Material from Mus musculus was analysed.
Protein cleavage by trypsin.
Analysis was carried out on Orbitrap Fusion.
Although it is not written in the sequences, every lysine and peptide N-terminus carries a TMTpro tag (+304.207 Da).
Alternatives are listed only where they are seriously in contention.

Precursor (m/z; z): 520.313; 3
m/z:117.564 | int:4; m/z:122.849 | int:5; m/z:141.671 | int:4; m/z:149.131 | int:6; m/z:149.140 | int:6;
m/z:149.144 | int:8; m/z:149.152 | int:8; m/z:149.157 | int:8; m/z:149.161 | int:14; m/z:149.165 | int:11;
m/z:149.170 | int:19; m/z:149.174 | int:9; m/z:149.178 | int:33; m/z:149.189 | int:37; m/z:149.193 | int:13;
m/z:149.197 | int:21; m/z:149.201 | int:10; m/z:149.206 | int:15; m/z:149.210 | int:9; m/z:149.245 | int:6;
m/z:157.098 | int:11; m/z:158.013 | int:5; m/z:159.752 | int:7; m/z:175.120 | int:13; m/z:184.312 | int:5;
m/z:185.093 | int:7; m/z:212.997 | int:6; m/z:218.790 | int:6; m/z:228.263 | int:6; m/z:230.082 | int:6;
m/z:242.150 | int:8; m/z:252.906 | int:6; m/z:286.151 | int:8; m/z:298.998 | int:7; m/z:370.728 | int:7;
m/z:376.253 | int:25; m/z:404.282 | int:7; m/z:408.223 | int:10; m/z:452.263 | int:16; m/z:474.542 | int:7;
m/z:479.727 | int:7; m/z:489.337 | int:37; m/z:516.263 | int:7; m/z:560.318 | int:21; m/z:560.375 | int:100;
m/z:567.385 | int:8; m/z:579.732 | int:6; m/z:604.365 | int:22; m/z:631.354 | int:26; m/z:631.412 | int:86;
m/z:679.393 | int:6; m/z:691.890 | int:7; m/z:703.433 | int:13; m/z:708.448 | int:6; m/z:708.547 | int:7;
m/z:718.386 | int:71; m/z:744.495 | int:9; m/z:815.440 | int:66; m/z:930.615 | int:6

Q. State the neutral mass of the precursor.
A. Computed: 1557.917 Da. Method: (m/z − 1.00728) × 3.

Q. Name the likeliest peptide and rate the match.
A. ALAALPSAGSLQR - 99%

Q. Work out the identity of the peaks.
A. y1 +R (175.120); y5 (560.318); y6 +A (631.354); y7 +S (718.386); y8 +P (815.440); y8^2 (408.223); b1 +A (376.253); b2 +L (489.337); b3 +A (560.375); b4 +A (631.412); b5 +L (744.495); y2-NH3 (286.151); int PS-CO (157.098); int PS (185.093); int LQ (242.150)

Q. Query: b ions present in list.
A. b1, b2, b3, b4 and b5.

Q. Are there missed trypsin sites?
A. Count: 0.